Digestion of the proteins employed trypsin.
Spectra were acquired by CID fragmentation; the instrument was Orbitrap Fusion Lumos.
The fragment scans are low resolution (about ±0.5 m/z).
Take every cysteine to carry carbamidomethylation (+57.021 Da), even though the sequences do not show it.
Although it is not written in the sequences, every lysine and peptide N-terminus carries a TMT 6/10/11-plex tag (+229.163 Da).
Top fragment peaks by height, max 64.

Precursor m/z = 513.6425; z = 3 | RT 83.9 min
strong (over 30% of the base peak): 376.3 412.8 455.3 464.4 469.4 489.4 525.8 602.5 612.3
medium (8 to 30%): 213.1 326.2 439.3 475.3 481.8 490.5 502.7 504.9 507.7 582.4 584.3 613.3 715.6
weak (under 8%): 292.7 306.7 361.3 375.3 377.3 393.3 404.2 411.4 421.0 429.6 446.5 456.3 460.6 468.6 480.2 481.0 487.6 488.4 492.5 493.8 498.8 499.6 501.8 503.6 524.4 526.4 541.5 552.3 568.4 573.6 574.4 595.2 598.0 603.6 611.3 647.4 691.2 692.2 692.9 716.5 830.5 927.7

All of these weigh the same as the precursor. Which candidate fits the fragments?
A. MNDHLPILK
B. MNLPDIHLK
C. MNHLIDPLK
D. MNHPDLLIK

D, sequence MNHPDLLIK. Matching b and y ions: 9 for A, 6 for B, 10 for C and 15 for D.

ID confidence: 99%
Fragment assignments: 306.7: b_3^2, 361.3: b_1, 376.3: y_1, 377.3: y_1 M+1, 412.8: b_5^2, 455.3: y_6-18^2, 464.4: y_6^2, 469.4: b_6^2, 475.3: b_2, 489.4: y_2, 490.5: y_2 M+1, 507.7: p-18^3, 525.8: b_7^2, 582.4: b_8^2, 584.3: a_3, 602.5: y_3, 603.6: y_3 M+1, 612.3: b_3, 613.3: b_3 M+1, 715.6: y_4, 716.5: y_4 M+1, 830.5: y_5, 927.7: y_6